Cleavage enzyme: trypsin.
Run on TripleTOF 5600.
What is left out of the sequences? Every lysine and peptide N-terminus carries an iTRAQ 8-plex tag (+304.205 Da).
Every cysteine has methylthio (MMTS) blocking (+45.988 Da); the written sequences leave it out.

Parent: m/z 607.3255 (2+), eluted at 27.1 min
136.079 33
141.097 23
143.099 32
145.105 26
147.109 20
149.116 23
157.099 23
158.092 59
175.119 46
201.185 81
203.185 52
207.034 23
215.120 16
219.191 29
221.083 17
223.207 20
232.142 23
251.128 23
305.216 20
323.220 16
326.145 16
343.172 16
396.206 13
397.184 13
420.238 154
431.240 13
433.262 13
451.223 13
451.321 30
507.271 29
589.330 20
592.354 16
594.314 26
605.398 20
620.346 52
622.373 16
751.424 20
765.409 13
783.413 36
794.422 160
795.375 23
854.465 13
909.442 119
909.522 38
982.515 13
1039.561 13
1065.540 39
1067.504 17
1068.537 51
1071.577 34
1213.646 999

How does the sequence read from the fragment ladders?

The neutral mass of the precursor (m/z 607.3255, 2+) is 1212.636 Da.

Reading from the C-terminal end, the y series starts at water plus a proton (19.018):
y1 175.119: +156.101 = R
y2 232.142: +57.023 = G
y4 431.240: +199.098 = a gap that fits A + Q (order open)
y? 794.422: +363.182 = residues left unassigned
Remaining mass between the last y ion and MH+: 419.22 = D with the terminal +304.21

b ladder, read from the N-terminal end, beginning with a proton (1.007):
b1 420.238: +419.231 = D with the terminal +304.21
b2 507.271: +87.033 = S
b3 620.346: +113.075 = L/I
b4 783.413: +163.067 = Y
b5 854.465: +71.052 = A
b6 982.515: +128.050 = Q
Remainder from the last b ion to MH+ minus water: 213.12 = a gap that fits G + R, or N + V (order open)

The peptide in the match is DSLYAQGR, at 1212.641 Da by calculation. Caveat: nothing in these steps tells L from I.

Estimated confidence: near certain, 99%
Matched peaks: 175.119 = y1 +R; 232.142 = y2 +G; 431.240 = y4 +AQ; 794.422 = y7 +SLY; 420.238 = b1 +D; 507.271 = b2 +S; 620.346 = b3 +L; 783.413 = b4 +Y; 854.465 = b5 +A; 982.515 = b6 +Q; 158.092 = y1-NH3; 343.172 = y3-NH3; 765.409 = b4-H2O; 592.354 = a3; 1213.646 = p